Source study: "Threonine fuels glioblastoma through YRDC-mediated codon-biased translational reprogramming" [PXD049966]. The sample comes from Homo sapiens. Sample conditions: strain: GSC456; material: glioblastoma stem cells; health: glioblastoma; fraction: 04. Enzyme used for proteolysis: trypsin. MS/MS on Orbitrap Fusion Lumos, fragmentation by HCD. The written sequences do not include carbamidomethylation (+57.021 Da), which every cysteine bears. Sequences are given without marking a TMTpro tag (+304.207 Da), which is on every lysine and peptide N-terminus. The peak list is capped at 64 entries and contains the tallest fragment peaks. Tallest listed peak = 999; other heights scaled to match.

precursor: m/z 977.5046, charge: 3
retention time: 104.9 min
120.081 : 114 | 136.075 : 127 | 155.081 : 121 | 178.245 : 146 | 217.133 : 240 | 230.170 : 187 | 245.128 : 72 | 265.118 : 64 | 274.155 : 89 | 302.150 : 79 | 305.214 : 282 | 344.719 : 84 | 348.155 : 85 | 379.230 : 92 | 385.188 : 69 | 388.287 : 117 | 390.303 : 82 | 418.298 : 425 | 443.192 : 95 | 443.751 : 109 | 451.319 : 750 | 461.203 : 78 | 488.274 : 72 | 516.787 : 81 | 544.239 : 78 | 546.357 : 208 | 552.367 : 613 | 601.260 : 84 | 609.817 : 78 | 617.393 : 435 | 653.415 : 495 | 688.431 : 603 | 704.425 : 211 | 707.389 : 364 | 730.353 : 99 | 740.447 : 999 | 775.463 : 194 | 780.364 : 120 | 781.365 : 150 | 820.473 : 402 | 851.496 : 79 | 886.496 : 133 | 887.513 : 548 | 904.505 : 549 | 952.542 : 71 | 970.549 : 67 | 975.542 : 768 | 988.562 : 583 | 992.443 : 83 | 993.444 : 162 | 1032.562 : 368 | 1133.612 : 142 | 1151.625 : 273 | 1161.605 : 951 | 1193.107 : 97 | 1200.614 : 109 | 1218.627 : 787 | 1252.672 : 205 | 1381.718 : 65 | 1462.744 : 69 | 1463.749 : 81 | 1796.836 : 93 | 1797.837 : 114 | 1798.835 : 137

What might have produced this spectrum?
IQAASEAGEGPFSETYTFSTTK (prob. 0.99)

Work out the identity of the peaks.
120.081: imm. F
136.075: imm. Y
155.081: internal-GP
217.133: internal-PF-CO
245.128: internal-PF
265.118: internal-TY
302.150: internal-GPF
305.214: tag ion
390.303: a1+
418.298: b1+
451.319: y1+
461.203: internal-PFSE
546.357: b2+
552.367: y2+
617.393: b3+
653.415: y3+
688.431: b4+
740.447: y4+
775.463: b5+
886.496: b6-H2O+
887.513: y5+
904.505: b6+
970.549: y6-H2O+
975.542: b7+
988.562: y6+
1032.562: b8+
1133.612: y7-H2O+
1151.625: y7+
1161.605: b9+
1200.614: b10-H2O+
1218.627: b10+
1252.672: y8+
1381.718: y9+
1462.744: b12+
1463.749: b12+ isotope
Likely co-fragmented peptide: SSVELPPYSGTVLCGTQAVDKLPDGQEYQR [z=4] - b4+ 707.389, y6+ 780.364, b5+ 820.473, y8+ 992.443